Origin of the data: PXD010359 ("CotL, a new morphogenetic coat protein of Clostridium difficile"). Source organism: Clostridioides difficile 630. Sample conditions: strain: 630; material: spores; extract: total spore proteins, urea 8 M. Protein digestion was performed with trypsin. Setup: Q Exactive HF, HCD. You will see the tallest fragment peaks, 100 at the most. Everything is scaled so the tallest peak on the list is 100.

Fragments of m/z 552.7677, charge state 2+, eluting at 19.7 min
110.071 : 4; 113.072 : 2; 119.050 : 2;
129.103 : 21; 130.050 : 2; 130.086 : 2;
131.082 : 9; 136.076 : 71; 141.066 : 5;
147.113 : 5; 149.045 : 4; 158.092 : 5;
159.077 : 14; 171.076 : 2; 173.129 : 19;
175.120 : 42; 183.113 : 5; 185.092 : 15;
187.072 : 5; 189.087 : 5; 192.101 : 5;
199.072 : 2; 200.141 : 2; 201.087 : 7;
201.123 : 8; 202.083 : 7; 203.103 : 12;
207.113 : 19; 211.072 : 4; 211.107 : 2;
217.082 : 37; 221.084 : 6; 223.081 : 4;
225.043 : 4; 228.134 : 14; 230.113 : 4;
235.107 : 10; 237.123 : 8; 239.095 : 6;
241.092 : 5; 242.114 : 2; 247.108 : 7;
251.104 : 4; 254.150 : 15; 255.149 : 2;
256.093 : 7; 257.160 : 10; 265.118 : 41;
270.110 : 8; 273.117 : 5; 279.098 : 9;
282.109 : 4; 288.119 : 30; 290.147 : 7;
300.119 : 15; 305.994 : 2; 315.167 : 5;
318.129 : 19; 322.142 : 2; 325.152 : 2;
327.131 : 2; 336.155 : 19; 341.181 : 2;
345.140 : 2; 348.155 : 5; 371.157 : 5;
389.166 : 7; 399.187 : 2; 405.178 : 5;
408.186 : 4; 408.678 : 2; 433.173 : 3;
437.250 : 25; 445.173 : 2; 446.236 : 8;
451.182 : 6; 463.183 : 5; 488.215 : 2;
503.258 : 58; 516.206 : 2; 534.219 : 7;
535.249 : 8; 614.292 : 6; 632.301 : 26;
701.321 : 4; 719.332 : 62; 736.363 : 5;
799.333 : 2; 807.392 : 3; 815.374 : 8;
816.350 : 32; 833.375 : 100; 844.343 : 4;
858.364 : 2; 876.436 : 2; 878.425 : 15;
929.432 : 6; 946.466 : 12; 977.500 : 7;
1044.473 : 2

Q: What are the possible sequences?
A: ASINSEGGVDR, probability 0.99

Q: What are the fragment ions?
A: a(2) (131.082); b(2)-H2O (141.066); y(1)-NH3 (158.092); b(2) (159.077); internal SI-CO (173.129); y(1) (175.120); internal SI-H2O (183.113); internal EG (187.072); internal SE-CO (189.087); internal SE-H2O (199.072); internal IN-CO (200.141); internal SI (201.123); internal NS (202.083); internal SE (217.082); internal IN (228.134); b(3)-H2O (254.150); y(2)-NH3 (273.117); y(2) (290.147); internal SIN (315.167); y(8)-H2O^2 (408.186); y(8)-NH3^2 (408.678); y(4) (446.236); y(5) (503.258); y(6)-H2O (614.292); y(6) (632.301); y(7)-H2O (701.321); y(7) (719.332); y(8)-NH3 (816.350); y(8) (833.375); y(9)-NH3 (929.432); y(9) (946.466)

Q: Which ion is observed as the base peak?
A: Ion y(8) is the peak at m/z 833.375: the last 8 residues (NSEGGVDR), charge 1+.